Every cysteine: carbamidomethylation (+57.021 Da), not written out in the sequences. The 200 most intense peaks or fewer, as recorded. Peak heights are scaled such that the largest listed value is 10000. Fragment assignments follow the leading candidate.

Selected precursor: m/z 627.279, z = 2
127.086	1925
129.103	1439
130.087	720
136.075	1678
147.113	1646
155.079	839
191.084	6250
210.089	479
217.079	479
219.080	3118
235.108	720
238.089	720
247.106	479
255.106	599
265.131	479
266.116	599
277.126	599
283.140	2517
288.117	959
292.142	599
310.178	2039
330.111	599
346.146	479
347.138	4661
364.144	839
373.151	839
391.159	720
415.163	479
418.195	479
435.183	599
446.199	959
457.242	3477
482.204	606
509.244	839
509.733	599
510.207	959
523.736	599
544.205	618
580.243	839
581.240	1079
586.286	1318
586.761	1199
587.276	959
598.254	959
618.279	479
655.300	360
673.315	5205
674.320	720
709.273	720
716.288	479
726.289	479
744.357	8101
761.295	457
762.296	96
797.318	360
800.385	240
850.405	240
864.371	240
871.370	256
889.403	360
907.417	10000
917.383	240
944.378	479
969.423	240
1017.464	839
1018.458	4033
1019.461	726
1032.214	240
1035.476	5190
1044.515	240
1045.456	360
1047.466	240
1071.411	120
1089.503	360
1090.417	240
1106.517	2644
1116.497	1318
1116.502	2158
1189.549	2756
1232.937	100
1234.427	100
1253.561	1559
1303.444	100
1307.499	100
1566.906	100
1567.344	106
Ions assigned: {"147.11": "y1", "310.18": "y2", "457.24": "y3", "586.29": "y4", "673.32": "y5", "744.36": "y6", "907.42": "y7", "1035.48": "y8", "1106.52": "y9", "219.08": "b2", "347.14": "b3", "510.21": "b4", "581.24": "b5", "797.32": "b7", "944.38": "b8", "129.10": "y1-H2O", "130.09": "y1-NH3", "655.30": "y5-H2O", "889.40": "y7-H2O", "1017.46": "y8-H2O", "1018.46": "y8-NH3", "509.24": "y8-H2O^2+", "509.73": "y8-NH3^2+", "1089.50": "y9-NH3", "283.14": "b3-CH4SO", "330.11": "b3-NH3", "1090.42": "b9-NH3", "191.08": "a2", "482.20": "a4", "618.28": "parent-H2O^2+", "235.11": "internal YA", "288.12": "internal ASE", "136.08": "imm Y", "674.32": "y5 isotope", "1019.46": "y8-NH3 isotope"}
Best hit: M[Oxidation]AQYASEFYK
Probability correct: 99%
Modified residues: oxidation on M1 | Theoretical neutral mass: 1252.5434 Da | Explained intensity: 70% | Bond coverage: 9 of 9 | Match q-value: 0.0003 | Neutral mass: 1252.543 Da | Residues whose order the peaks leave open: none

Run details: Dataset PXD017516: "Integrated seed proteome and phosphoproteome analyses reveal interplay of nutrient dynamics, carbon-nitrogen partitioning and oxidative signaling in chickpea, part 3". Species of origin: Cicer arietinum. Recorded for this sample: material: seed; extract: TiO2 phosphopeptide enrichment. For digestion, trypsin was used. The instrument used was TripleTOF 6600.